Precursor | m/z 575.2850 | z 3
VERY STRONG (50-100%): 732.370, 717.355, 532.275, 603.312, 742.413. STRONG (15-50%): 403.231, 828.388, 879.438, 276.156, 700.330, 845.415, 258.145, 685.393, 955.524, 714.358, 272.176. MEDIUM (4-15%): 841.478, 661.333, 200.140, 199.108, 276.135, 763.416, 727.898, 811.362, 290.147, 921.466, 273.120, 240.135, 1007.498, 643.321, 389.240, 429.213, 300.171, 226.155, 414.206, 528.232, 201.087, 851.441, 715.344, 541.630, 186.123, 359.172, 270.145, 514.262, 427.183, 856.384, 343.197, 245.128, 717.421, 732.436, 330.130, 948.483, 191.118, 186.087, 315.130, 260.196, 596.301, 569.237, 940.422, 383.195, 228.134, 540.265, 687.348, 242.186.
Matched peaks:
- y2, 290.147
- y3, 403.231
- y4, 532.275
- y5, 603.312
- y6, 717.355
- y7, 845.415
- b2, 226.155
- b6, 661.333
- b7, 732.370
- b8, 879.438
- b9, 1007.498
- y2-NH3, 273.120
- y4-H2O, 514.262
- y6-NH3, 700.330
- y7-NH3, 828.388
- y7-H2O²⁺, 414.206
- b6-H2O, 643.321
- b7-H2O, 714.358
- b7-NH3, 715.344
- a8, 851.441
- int(NA), 186.087
- int(AE), 201.087
- int(PF), 245.128
- int(FQ), 276.135
- int(NAE), 315.130
- int(PFN), 359.172
Call: KPFNSSAFQNAELDR
Confidence: high
Could also be: nothing close
Modified residues: none
Molecular formula: C75H114N22O25
Monoisotopic mass: 1722.8325 Da
Precursor mass error: +0.4 ppm
Matched intensity: 60%
Bond coverage: 9 of 14
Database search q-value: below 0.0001
Protein match: Peptide ABC transporter, periplasmic peptide-binding protein, putative (CT1420, Q8KCJ8)
Neutral mass: 1722.833 Da
Order not fixed by the main ion series: K1-P2, F3-S6, D14-R15

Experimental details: Sample: Chlorobaculum tepidum TLS. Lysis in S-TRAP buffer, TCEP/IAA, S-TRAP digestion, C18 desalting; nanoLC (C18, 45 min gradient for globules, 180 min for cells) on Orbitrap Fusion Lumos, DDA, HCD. Recorded for this sample: material: whole cell lysate; time: 40 hours post incubation. The proteins were cleaved with trypsin. Fragmentation mode: HCD.